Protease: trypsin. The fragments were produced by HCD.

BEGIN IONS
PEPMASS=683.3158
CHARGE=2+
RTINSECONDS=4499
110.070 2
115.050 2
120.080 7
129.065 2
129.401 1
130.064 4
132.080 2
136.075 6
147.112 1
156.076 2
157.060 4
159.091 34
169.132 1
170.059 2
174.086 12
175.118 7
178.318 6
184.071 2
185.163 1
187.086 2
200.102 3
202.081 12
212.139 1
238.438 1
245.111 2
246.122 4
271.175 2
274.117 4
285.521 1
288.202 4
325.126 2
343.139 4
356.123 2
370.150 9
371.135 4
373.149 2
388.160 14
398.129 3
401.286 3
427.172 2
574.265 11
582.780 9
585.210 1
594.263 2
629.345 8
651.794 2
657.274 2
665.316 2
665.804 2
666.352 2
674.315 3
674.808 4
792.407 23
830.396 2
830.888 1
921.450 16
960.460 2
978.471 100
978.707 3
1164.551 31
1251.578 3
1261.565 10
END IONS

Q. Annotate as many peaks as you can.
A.
y1: 175.118
y2: 288.202
y3: 401.286
y4: 629.345
y5: 792.407
y6: 921.450
y7: 978.471
y8: 1164.551
y8++: 582.780
y9: 1251.578
b2: 202.081
b3: 388.160
y2-NH3: 271.175
y7-H2O: 960.460
y8-NH3++: 574.265
b2-H2O: 184.071
b3-H2O: 370.150
b3-NH3: 371.135
b4-H2O: 427.172
a2: 174.086
parent-H2O++: 674.315
parent-NH3++: 674.808
SW-CO internal: 246.122
SW internal: 274.117
WGE internal: 373.149
Y immonium: 136.075
W immonium: 159.091

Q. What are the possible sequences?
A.
1. NSWGEYC[+125.0477]LLR (prob. 99%)

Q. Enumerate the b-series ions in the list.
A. b2 and b3.

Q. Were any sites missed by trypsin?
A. None were missed.